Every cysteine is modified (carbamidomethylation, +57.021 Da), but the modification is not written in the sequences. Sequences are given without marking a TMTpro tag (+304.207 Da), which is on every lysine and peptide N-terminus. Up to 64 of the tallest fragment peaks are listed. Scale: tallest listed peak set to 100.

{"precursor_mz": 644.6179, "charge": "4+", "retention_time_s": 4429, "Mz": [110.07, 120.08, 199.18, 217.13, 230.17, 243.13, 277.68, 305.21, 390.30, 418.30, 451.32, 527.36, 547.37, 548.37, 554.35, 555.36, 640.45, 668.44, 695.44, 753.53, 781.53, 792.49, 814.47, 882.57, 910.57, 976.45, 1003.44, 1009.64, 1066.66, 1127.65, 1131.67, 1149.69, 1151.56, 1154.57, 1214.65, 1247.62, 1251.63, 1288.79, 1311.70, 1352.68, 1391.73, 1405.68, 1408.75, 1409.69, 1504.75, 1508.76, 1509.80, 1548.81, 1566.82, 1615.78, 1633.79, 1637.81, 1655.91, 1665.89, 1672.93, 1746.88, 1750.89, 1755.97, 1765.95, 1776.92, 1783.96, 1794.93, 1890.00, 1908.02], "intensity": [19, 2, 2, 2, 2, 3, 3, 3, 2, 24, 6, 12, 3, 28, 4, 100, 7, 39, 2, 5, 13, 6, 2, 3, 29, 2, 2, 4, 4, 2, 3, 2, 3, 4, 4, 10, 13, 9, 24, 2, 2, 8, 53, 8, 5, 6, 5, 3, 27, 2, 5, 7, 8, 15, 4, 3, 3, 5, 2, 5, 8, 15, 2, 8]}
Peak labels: no assignments
Top candidate: no reliable match
Measured neutral mass: 2574.442 Da

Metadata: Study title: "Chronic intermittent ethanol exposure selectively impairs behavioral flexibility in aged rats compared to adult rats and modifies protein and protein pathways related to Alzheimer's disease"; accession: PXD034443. The biological source of the sample is Rattus norvegicus. The protease used was trypsin. These spectra were measured on Q Exactive HF.